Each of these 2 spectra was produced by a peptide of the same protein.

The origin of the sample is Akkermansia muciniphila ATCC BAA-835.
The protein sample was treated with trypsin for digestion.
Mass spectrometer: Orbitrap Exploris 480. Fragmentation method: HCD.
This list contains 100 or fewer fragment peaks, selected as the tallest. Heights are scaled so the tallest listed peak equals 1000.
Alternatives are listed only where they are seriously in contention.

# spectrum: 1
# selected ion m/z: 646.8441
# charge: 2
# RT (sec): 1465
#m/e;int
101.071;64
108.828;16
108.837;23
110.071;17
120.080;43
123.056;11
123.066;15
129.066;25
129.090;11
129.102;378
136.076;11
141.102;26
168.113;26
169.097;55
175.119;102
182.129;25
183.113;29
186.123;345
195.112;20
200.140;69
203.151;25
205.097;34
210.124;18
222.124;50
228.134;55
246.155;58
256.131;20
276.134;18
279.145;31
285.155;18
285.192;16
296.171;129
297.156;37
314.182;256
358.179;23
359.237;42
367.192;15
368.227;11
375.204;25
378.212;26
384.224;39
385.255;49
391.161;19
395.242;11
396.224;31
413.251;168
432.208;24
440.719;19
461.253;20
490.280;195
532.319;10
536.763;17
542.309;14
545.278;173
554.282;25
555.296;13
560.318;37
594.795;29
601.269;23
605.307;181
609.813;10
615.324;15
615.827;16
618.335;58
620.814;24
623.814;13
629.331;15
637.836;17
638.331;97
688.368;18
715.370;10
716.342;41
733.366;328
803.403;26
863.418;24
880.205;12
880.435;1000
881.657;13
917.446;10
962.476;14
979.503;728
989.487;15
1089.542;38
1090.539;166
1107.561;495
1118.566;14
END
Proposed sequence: GKQVFQDMLAR
Estimated probability: 99%
Peak annotations: y(1) = 175.119, y(2) = 246.155, y(3) = 359.237, y(4) = 490.280, y(5) = 605.307, y(6) = 733.366, y(7) = 880.435, y(7)++ = 440.719, y(8) = 979.503, y(9) = 1107.561, y(9)++ = 554.282, y(10)++ = 618.335, b(2) = 186.123, b(3) = 314.182, b(4) = 413.251, b(5) = 560.318, b(7) = 803.403, b(10) = 1118.566, y(6)-NH3 = 716.342, y(6)-H2O++ = 358.179, y(7)-NH3++ = 432.208, y(8)-NH3 = 962.476, y(9)-H2O = 1089.542, y(9)-NH3 = 1090.539, y(9)-H2O++ = 545.278, y(10)-NH3++ = 609.813, b(2)-H2O = 168.113, b(2)-NH3 = 169.097, b(3)-H2O = 296.171, b(3)-NH3 = 297.156, b(4)-H2O = 395.242, b(4)-NH3 = 396.224, b(5)-H2O = 542.309, a(4) = 385.255, p-H2O++ = 637.836, p-NH3++ = 638.331, internal QV-CO = 200.140, internal QV = 228.134, internal FQ = 276.134, internal QVF = 375.204, internal FQD = 391.161, imm. Q = 101.071, imm. F = 120.080

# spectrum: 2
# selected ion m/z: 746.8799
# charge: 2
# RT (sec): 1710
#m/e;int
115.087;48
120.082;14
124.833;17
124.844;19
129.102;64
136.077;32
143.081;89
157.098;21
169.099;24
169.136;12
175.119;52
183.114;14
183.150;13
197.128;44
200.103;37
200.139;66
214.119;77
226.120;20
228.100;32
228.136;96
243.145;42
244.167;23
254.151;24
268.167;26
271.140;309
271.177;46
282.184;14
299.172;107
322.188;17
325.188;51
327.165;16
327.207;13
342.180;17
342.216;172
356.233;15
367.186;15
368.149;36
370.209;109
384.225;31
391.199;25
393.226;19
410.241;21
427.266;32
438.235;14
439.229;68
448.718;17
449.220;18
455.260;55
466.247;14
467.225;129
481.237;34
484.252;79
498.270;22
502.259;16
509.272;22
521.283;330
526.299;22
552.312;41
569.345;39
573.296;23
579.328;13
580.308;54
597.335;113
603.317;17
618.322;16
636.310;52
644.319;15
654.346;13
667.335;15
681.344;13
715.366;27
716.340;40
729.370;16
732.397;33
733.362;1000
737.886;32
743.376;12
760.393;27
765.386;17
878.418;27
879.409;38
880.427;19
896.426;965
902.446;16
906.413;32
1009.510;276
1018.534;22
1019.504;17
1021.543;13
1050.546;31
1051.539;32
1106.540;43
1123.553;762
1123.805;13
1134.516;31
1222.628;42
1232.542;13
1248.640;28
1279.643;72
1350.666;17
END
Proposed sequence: AAAGVNIYPDGAAFR
Estimated probability: 99%
Peak annotations: y(1) = 175.119, y(2) = 322.188, y(3) = 393.226, y(5) = 521.283, y(6) = 636.310, y(7) = 733.362, y(7)++ = 367.186, y(8) = 896.426, y(8)++ = 448.718, y(9) = 1009.510, y(10) = 1123.553, y(11) = 1222.628, y(12) = 1279.643, b(2) = 143.081, b(3) = 214.119, b(4) = 271.140, b(5) = 370.209, b(6) = 484.252, b(7) = 597.335, b(8) = 760.393, y(7)-NH3 = 716.340, y(8)-H2O = 878.418, y(13)-NH3++ = 667.335, b(6)-NH3 = 467.225, b(7)-H2O = 579.328, b(7)-NH3 = 580.308, b(8)-NH3 = 743.376, a(2) = 115.087, a(4) = 243.145, a(5) = 342.216, a(7) = 569.345, internal GV-CO = 129.102, internal GV = 157.098, internal AAG = 200.103, internal NI-CO = 200.139, internal NI = 228.136, internal AAGV = 299.172, internal AGVN = 342.180, internal GVNI = 384.225, internal NIY = 391.199, imm. F = 120.082, imm. Y = 136.077, y(8)++ 13C = 449.220

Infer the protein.
Histidinol-phosphate aminotransferase (hisC, B2UPR9).

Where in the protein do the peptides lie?
AAAGVNIYPDGAAFR (60-74), GKQVFQDMLAR (316-326).

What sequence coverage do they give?
26 of the 363 residues, or 7%.